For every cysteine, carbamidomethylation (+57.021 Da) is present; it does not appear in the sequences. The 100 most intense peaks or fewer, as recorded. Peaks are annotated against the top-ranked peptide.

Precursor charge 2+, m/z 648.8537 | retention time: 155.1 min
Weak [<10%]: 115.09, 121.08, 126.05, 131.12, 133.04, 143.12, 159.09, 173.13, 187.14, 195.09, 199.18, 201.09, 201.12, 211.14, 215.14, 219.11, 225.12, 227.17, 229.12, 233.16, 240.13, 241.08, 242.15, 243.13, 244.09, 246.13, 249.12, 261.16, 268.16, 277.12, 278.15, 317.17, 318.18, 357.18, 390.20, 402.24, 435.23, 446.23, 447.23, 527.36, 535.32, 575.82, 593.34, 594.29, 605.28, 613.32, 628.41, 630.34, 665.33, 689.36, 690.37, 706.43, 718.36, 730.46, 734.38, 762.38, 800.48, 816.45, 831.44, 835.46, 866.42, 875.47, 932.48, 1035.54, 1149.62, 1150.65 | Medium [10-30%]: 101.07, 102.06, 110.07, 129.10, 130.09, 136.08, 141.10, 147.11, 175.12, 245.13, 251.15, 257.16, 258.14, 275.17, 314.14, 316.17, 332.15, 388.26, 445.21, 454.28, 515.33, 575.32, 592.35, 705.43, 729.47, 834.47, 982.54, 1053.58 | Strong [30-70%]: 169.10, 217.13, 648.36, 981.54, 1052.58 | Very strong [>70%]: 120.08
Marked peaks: 101.07 (immonium Q), 102.06 (immonium E), 120.08 (immonium F), 121.08 (immonium F isotope), 129.10 (y1-H2O), 130.09 (y1-NH3), 141.10 (PA-CO internal), 147.11 (y1), 169.10 (PA internal), 215.14 (EL-CO internal), 217.13 (a2), 219.11 (AF internal), 225.12 (EL-H2O internal), 233.16 (FL-CO internal), 242.15 (LQ internal), 243.13 (EL internal), 245.13 (b2), 246.13 (b2 isotope), 249.12 (FE-CO internal), 257.16 (y2-H2O), 258.14 (y2-NH3), 261.16 (FL internal), 275.17 (y2), 277.12 (FE internal), 316.17 (b3), 317.17 (b3 isotope), 318.18 (LGF internal), 388.26 (y3), 390.20 (FEL internal), 445.21 (PAFE internal), 447.23 (FELG internal), 535.32 (y4), 575.32 (y10^2), 575.82 (y10^2 isotope), 592.35 (y5), 705.43 (y6), 706.43 (y6 isotope), 762.38 (b7), 834.47 (y7), 981.54 (y8), 982.54 (y8 isotope), 1035.54 (y9-NH3), 1052.58 (y9), 1053.58 (y9 isotope), 1149.62 (y10)
Peptide matches: {"FPAFELGFLQK": 0.99}
Elemental formula: C65H93N13O15; Theoretical neutral mass: 1295.6914 Da; Precursor mass error: +1.1 ppm; Intensity explained: 64%; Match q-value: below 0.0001; Precursor neutral mass: 1295.693 Da

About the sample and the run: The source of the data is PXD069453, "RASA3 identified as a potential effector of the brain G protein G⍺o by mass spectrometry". Sample organism: Mus musculus. Conditions of this sample: material: whole brain lysate immunoprecipitate; treatment: control IgG IP; extract: gel plug in-gel tryptic digest. Digestion: trypsin. Which instrument? Q Exactive Plus.